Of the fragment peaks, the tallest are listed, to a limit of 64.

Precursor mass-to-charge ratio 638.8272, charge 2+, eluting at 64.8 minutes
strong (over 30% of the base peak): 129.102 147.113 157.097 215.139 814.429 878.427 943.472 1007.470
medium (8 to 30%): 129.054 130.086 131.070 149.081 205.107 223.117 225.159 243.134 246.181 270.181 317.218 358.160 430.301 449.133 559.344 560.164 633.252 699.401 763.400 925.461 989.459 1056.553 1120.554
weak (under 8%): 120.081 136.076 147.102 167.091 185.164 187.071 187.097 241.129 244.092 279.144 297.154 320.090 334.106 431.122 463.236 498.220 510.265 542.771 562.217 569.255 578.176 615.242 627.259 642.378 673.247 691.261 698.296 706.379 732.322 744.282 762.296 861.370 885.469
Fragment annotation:
a(2): 129.102
y(1)-NH3: 130.086
y(1): 147.113
b(2): 157.097
internal LE-CO: 215.139
internal LE: 243.134
y(2): 246.181
b(3): 270.181
y(3): 317.218
internal DGM(+15.99): 320.090
internal GM(+15.99)E: 334.106
internal LED: 358.160
y(4): 430.301
internal EDGM(+15.99): 449.133
y(5): 559.344
y(6)-CH4SO: 642.378
y(7)-CH4SO: 699.401
y(6): 706.379
y(7): 763.400
y(8)-CH4SO: 814.429
y(8): 878.427
y(9)-CH4SO: 943.472
y(9)-H2O: 989.459
y(9): 1007.470
y(10)-CH4SO: 1056.553
y(10): 1120.554
Candidates:
  GVLEDGM(+15.99)EIAVK - 0.99
Mods: oxidation on M7
Elemental formula: C54H93N13O20S
Calculated mass: 1275.6381 Da
Explained intensity: 72%
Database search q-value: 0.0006

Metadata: Derived from Marchantia polymorpha. Proteins were proteolysed with trypsin. Instrument: Orbitrap Exploris 480, HCD.